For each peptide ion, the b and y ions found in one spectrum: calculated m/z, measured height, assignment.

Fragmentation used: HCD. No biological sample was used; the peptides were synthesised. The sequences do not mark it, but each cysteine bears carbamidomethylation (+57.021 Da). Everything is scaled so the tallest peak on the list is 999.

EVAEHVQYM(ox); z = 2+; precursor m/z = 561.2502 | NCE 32
166.0532	999	y1
229.1183	85	b2
300.1554	17	b3
329.1166	408	y2
457.1751	25	y3
556.2436	28	y4
566.2569	154	b5
665.3253	157	b6
693.3025	52	y5
793.3839	181	b7
822.3451	26	y6
893.3822	185	y7
956.4472	58	b8
992.4506	13	y8

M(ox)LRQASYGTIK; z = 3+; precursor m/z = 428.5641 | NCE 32
147.1128	999	y1
260.1969	315	y2
273.1469	121	b4(2+)
291.1683	58	y5(2+)
308.6654	41	b5(2+)
334.6843	472	y6(2+)
352.1814	55	b6(2+)
361.2445	74	y3
417.2278	729	b3
418.2660	382	y4
512.2827	249	y9(2+)
545.2864	209	b4
568.8248	165	y10(2+)
581.3293	351	y5
616.3235	185	b5
668.3614	406	y6
703.3556	136	b6
739.3985	48	y7

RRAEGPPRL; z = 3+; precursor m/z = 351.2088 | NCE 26
157.1084	177	b2(2+)
192.6269	105	b3(2+)
241.6579	392	y4(2+)
257.1483	713	b4(2+)
285.6590	664	b5(2+)
334.1854	449	b6(2+)
334.6899	164	y6(2+)
382.7117	108	b7(2+)
384.2466	100	b3
385.2558	999	y3
482.3085	661	y4
539.3300	852	y5
739.4097	139	y7

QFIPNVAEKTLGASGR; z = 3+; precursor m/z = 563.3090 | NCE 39
175.1190	987	y1
276.1343	237	b2
319.1725	113	y3
389.2183	136	b3
390.2096	140	y4
395.2325	70	y8(2+)
447.2310	787	y5
459.7538	71	y9(2+)
486.2711	56	b4
495.2724	161	y10(2+)
544.8066	122	y11(2+)
560.3151	554	y6
601.8280	187	y12(2+)
650.3544	415	y13(2+)
661.3628	999	y7
757.4041	50	b15(2+)
780.4307	65	y15(2+)
789.4577	442	y8
899.4622	104	b8
918.5003	426	y9
989.5374	552	y10
1088.6058	112	y11
1202.6488	86	y12

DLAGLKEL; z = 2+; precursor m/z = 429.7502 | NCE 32
132.1019	170	y1
229.1183	999	b2
261.1445	19	y2
300.1554	97	b3
315.6947	15	y6(2+)
357.1768	89	b4
389.2395	671	y3
470.2609	26	b5
502.3235	113	y4
559.3450	383	y5
630.3821	756	y6
727.3985	56	b7

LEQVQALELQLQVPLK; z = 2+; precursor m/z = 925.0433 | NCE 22
147.1128	83	y1
243.1339	44	b2
357.2496	999	y3
371.1925	318	b3
456.3181	399	y4
470.2609	209	b4
584.3766	142	y5
598.3195	169	b5
669.3566	229	b6
697.4607	172	y6
782.4407	188	b7
803.9800	101	y14(2+)
825.5193	208	y7
911.4833	171	b8
938.6033	232	y8
1024.5674	133	b9
1067.6459	264	y9
1152.6259	122	b10
1180.7300	226	y10
1251.7671	248	y11
1265.7100	72	b11
1379.8257	215	y12
1393.7686	113	b12
1478.8940	69	y13
1492.8369	192	b13

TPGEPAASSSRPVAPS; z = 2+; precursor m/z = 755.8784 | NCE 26
199.1077	110	b2
203.1026	257	y2
256.1292	109	b3
274.1397	67	y3
385.1718	999	b4
470.2609	41	y5
482.2245	14	b5
521.2516	9	b11(2+)
553.2617	60	b6
563.7962	406	y12(2+)
619.3122	38	b13(2+)
624.2988	65	b7
626.3621	18	y6
628.3175	17	y13(2+)
654.8307	180	b14(2+)
656.8282	26	y14(2+)
703.3572	28	b15(2+)
705.3546	299	y15(2+)
711.3308	21	b8
713.3940	42	y7
798.3629	9	b9
800.4261	91	y8
885.3948	4	b10
887.4581	169	y9
958.4952	118	y10
1029.5323	58	y11
1041.4960	31	b11
1126.5851	884	y12
1237.6172	25	b13
1255.6277	17	y13
1308.6543	71	b14
1312.6492	72	y14

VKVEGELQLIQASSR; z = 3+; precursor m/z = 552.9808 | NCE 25
175.1190	12	y1
228.1707	30	b2
262.1510	29	y2
274.6430	60	y5(2+)
321.6765	5	b6(2+)
327.2391	10	b3
331.1850	103	y6(2+)
349.1830	131	y3
378.2185	25	b7(2+)
387.7271	33	y7(2+)
420.2201	350	y4
442.2478	185	b8(2+)
451.7563	13	y8(2+)
456.2816	26	b4
498.7899	166	b9(2+)
508.2984	10	y9(2+)
513.3031	4	b5
548.2787	999	y5
555.3319	41	b10(2+)
619.3611	25	b11(2+)
642.3457	76	b6
654.8797	21	b12(2+)
661.3628	340	y6
715.3859	5	y13(2+)
755.4298	94	b7
774.4468	197	y7
883.4883	330	b8
902.5054	18	y8
996.5724	401	b9
1109.6565	67	b10

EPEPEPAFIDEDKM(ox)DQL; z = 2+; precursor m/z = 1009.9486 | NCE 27
132.1019	5	y1
227.1026	999	b2
260.1605	66	y2
356.1452	242	b3
375.1874	31	y3
453.1980	74	b4
505.2108	17	y8(2+)
522.2228	59	y4
582.2406	100	b5
650.3178	122	y5
670.8055	8	y11(2+)
719.3320	380	y12(2+)
765.3447	125	y6
783.8533	13	y13(2+)
822.8585	8	b14(2+)
832.3796	482	y14(2+)
880.3720	46	b15(2+)
894.3873	135	y7
896.9009	35	y15(2+)
897.3989	65	b8
944.4013	27	b16(2+)
945.4273	139	y16(2+)
1009.4142	342	y8
1122.4983	266	y9
1125.5099	26	b10
1254.5525	15	b11
1269.5668	233	y10
1340.6039	64	y11
1369.5795	15	b12
1437.6566	631	y12
1497.6744	20	b13
1566.6992	18	y13
1663.7520	126	y14
1792.7946	10	y15

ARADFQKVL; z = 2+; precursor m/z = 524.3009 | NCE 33
132.1019	23	y1
228.1455	26	b2
231.1703	116	y2
281.1426	7	b5(2+)
299.1826	12	b3
345.1719	21	b6(2+)
359.2653	49	y3
409.2194	38	b7(2+)
414.2096	285	b4
458.7536	763	b8(2+)
561.2780	391	b5
634.3923	5	y5
689.3365	999	b6
817.4315	498	b7
916.4999	7	b8

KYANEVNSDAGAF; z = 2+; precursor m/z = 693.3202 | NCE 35
166.0863	999	y1
237.1234	237	y2
292.1656	30	b2
294.1448	29	y3
363.2027	74	b3
365.1819	12	y4
410.2034	25	b7(2+)
453.7194	45	b8(2+)
477.2456	53	b4
511.2329	90	b9(2+)
546.7515	13	b10(2+)
575.2622	19	b11(2+)
606.2882	194	b5
705.3566	262	b6
819.3995	126	b7
906.4316	53	b8
1021.4585	305	b9
1092.4956	42	b10
1149.5171	154	b11
1220.5542	37	b12

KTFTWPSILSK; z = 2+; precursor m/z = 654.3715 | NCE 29
147.1128	160	y1
230.1499	185	b2
234.1448	406	y2
347.2289	202	y3
377.2183	80	b3
415.7422	14	y7(2+)
460.3130	28	y4
478.2660	66	b4
547.3450	36	y5
581.3188	38	b10(2+)
644.3978	999	y6
664.3453	235	b5
830.4771	395	y7
848.4301	62	b7
931.5247	393	y8
961.5142	237	b8
1074.5983	264	b9
1078.5931	784	y9
1161.6302	205	b10
1179.6409	742	y10